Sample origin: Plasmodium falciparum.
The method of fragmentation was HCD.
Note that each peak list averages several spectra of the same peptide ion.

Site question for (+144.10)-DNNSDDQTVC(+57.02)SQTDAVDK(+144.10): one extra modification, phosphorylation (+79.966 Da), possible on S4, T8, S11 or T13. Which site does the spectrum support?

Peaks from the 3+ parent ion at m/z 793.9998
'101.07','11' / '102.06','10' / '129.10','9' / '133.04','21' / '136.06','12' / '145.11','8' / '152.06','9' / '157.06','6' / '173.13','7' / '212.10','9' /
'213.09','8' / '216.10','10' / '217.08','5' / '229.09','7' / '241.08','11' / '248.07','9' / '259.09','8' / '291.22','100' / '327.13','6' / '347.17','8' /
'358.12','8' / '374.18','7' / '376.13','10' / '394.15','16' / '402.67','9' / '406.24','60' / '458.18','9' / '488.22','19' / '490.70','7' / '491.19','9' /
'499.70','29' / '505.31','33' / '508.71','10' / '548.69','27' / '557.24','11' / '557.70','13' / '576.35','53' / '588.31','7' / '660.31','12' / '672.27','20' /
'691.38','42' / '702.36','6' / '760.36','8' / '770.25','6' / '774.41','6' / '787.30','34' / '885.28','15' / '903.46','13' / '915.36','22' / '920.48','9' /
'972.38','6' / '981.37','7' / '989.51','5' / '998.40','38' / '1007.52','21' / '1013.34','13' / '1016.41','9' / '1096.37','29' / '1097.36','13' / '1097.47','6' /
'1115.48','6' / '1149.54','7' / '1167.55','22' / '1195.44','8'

S4 is the site: (+144.10)-DNNS(+79.97)DDQTVC(+57.02)SQTDAVDK(+144.10). Localization to S4 is in line with b5+ at 770.25, b6+ at 885.28 and b7+ at 1013.34; localization to T8 is not. Modification at S4 explains b6+ at 885.28, y8+ at 1007.52 and y9+ at 1167.55; modification at S11 does not. Judged by b6+ at 885.28, y8+ at 1007.52 and y9+ at 1167.55, the fit is to S4 and not to T13.

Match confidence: 0.99
Explained peaks:
  101.07 imm. Q
  133.04 imm. C(cam)
  145.11 cleaved tag
  216.10 int. SQ
  217.08 int. TD
  229.09 int. NN
  248.07 int. C(+57.02)S
  291.22 y1+
  358.12 int. C(+57.02)SQ-H2O
  374.18 b2+
  376.13 int. C(+57.02)SQ
  406.24 y2+
  488.22 b3+
  505.31 y3+
  557.24 b4-H3PO4+
  576.35 y4+
  672.27 b5-H3PO4+
  691.38 y5+
  770.25 b5+
  774.41 y6-H2O+
  787.30 b6-H3PO4+
  885.28 b6+
  903.46 y7-NH3+
  915.36 b7-H3PO4+
  920.48 y7+
  989.51 y8-H2O+
  1007.52 y8+
  1013.34 b7+
  1016.41 b8-H3PO4+
  1096.37 b8-H2O+
  1097.36 b8-NH3+
  1115.48 b9-H3PO4+
  1149.54 y9-H2O+
  1167.55 y9+
  1195.44 b9-H2O+